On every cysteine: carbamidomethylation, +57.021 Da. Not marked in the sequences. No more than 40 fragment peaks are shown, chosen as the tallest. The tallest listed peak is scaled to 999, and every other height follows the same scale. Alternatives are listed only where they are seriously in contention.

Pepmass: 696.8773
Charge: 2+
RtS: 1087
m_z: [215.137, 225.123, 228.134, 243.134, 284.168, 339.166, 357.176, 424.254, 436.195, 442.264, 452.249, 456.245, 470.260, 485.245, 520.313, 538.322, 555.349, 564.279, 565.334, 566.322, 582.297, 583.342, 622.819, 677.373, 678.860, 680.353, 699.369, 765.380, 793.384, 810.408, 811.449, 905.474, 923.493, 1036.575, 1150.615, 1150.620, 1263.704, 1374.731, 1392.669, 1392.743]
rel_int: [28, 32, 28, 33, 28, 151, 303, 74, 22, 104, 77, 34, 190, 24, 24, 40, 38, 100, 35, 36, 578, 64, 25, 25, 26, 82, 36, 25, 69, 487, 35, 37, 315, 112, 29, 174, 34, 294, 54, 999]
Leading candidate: ELNLLDLPSNHK - firm, 99%
Molecular formula: C61H101N17O20
Monoisotopic mass: 1391.7409 Da
Matched intensity: 85%
Cleavages seen: 8 of 11
From protein: FAS1 domain-containing protein YLR001C (YLR001C, Q07895)
Position in protein: 485-496
Taxon: Saccharomyces cerevisiae
Measured neutral mass: 1391.740 Da
Annotation:
a2 215.137
b2-18 225.123
internal LN 228.134
b2 243.134
y2 284.168
b3-18 339.166
b3 357.176
internal PSNH 436.195
a4 442.264
b4-18 452.249
internal NLLD 456.245
b4 470.260
y4 485.245
a5 555.349
b5-18 565.334
b5-17 566.322
y5 582.297
b5 583.342
y6-18 677.373
b6-18 680.353
y7-17 793.384
y7 810.408
b7 811.449
y8-18 905.474
y8 923.493
y9 1036.575
y10 1150.620
y11 1263.704
prec 1392.743

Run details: Material from Saccharomyces cerevisiae was analysed. Experimental condition: strain: BY4741; material: isolated vacuoles; genotype: vps35 deletion; time: stationary phase. Peptides were generated by digestion with trypsin.